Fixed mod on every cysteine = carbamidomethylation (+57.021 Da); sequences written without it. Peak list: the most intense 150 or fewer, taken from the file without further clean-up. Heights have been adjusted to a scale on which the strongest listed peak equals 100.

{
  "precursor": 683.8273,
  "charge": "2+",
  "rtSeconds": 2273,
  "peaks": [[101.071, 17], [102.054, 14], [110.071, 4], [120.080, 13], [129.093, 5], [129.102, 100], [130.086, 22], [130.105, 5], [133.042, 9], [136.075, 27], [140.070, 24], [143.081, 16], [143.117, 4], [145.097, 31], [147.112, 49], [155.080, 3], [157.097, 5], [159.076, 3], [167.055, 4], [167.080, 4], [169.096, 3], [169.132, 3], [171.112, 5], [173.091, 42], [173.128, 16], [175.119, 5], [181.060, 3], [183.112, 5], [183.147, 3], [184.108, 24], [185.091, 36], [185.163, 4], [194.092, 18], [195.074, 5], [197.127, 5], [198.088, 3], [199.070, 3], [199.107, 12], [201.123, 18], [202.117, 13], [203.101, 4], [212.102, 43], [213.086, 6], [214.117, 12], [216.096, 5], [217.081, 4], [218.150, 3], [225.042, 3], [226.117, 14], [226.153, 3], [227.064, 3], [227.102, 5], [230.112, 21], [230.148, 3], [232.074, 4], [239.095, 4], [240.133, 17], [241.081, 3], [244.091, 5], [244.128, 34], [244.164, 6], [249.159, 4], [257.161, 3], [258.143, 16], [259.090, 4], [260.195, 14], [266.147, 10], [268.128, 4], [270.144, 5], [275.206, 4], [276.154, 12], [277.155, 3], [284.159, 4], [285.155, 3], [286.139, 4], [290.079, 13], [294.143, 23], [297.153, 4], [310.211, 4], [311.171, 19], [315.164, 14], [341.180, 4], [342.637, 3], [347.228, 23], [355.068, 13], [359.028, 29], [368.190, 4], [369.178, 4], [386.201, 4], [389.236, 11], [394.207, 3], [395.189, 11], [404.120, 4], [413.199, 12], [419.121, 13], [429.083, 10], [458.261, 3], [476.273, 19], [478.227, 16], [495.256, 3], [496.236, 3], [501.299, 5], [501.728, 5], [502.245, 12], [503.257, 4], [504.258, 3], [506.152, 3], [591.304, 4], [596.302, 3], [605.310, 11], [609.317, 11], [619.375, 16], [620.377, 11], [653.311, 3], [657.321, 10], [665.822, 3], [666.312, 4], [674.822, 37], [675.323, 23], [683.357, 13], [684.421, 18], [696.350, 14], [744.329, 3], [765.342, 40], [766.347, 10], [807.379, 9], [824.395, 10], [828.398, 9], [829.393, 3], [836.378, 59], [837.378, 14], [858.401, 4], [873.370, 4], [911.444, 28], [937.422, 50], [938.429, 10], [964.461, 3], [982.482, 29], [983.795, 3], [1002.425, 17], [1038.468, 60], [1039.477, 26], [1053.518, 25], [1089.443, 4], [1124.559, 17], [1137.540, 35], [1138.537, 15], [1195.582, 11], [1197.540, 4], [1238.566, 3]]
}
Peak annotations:
147.112	y1
260.195	y2
347.228	y3
476.273	y4
605.310	y5
765.342	y6
836.378	y7
937.422	y8
1038.468	y9
1137.540	y10
230.112	b2
129.102	y1-H2O
130.086	y1-NH3
458.261	y4-H2O
212.102	b2-H2O
213.086	b2-NH3
311.171	b3-H2O
413.199	b4-NH3
744.329	b7-H2O
873.370	b8-H2O
1002.425	b9-H2O
1089.443	b10-H2O
101.071	a1
202.117	a2
674.822	precursor-H2O^2+
419.121	internal-CEE
506.152	internal-CEES
102.054	imm E
133.042	imm C(cam)
130.105	y1-H2O iso1
675.323	precursor-H2O^2+ iso1
766.347	y6 iso1
837.378	y7 iso1
938.429	y8 iso1
1039.477	y9 iso1
1138.537	y10 iso1
Match: QTVTTACEESLK (99%)
Modified residues: only the fixed ones; Chemical formula: C55H95N15O23S; Theoretical neutral mass: 1365.6446 Da; Intensity explained: 44%; Residues whose order the peaks leave open: Q1-T2
Apparently also in the isolation window: TAAAAASQSGYLEK (2+, m/z 684.34): b2 173.091, b3 244.128, y2 276.154, b4 315.164, b5 386.201, y3 389.236, y5 609.317, y6 696.350, y8 911.444, y9 982.482, y10 1053.518, y11 1124.559, y12 1195.582

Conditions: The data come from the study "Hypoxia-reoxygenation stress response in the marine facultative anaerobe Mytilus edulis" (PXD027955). organism=Mytilus edulis. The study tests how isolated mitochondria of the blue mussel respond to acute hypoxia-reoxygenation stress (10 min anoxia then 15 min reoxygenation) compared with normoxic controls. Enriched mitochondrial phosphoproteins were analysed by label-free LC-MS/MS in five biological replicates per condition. The sample: material: digestive gland mitochondria; extract: phosphoprotein enrichment; treatment: hypoxia-reoxygenation (10 min anoxia, 15 min reoxygenation). Enzymatic digestion was performed using trypsin. The experiment used Q Exactive as its mass spectrometer.